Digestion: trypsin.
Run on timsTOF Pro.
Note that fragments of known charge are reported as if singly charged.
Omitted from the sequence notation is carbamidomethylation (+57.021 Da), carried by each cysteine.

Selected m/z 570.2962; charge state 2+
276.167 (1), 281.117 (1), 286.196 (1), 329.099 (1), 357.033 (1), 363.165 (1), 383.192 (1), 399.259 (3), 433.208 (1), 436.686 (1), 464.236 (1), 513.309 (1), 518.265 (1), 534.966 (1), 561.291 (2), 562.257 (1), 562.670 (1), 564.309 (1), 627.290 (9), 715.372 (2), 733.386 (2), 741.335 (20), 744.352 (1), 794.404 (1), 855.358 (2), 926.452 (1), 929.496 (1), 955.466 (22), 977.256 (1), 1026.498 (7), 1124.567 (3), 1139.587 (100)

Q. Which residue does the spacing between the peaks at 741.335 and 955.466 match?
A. Difference 214.131, in line with lysine (K) with hydroxyisobutyrylation (residue mass 214.132).

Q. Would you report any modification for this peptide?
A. Yes, specifically hydroxyisobutyrylation on K3.

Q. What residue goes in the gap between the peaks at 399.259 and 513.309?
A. Gap: 114.050 | Match: asparagine (N) | Residue mass: 114.043

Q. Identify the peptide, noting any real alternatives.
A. LAK(+86.04)NYGMTR, probability 0.90

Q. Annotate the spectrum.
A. 276.17 = y2, 399.26 = b3, 464.24 = y4, 513.31 = b4, 561.29 = parent-H2O^2, 627.29 = y5, 715.37 = b6-H2O, 733.39 = b6, 741.34 = y6, 955.47 = y7, 1026.50 = y8, 1139.59 = parent

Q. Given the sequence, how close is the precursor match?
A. Theoretical m/z = 570.2975, thus error = -2.3 ppm.

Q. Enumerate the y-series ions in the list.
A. y2, y4, y5, y6, y7 and y8.